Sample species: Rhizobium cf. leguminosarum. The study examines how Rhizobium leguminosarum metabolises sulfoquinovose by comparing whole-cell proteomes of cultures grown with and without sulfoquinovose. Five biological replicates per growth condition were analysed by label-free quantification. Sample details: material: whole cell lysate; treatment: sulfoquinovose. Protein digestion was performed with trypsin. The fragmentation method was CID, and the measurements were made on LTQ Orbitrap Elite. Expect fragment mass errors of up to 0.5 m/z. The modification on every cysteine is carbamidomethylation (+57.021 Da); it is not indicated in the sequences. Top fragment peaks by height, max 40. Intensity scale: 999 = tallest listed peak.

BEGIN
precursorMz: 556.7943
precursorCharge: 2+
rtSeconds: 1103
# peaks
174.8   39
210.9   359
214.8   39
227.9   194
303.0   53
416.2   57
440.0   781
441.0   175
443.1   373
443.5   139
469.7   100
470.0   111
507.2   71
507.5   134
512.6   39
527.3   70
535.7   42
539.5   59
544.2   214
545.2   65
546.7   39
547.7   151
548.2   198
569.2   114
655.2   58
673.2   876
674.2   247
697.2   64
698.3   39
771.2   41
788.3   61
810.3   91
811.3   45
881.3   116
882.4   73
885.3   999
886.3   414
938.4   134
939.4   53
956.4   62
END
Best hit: ARPDEQLAGR
Probability: 0.99
Modifications: none
Chemical formula: C45H77N17O16
Error: +0.6 ppm
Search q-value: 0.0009
Neutral mass: 1111.574 Da
Fragment matches: 227.9 b2; 303.0 y3; 416.2 y4; 440.0 b4; 441.0 b4 isotope; 443.1 y8++; 469.7 b9++; 527.3 y5-NH3; 544.2 y5; 545.2 y5 isotope; 547.7 prec-H2O++; 569.2 b5; 655.2 y6-H2O; 673.2 y6; 674.2 y6 isotope; 697.2 b6; 771.2 y7-NH3; 788.3 y7; 810.3 b7; 811.3 b7 isotope; 881.3 b8; 882.4 b8 isotope; 885.3 y8; 886.3 y8 isotope; 938.4 b9; 939.4 b9 isotope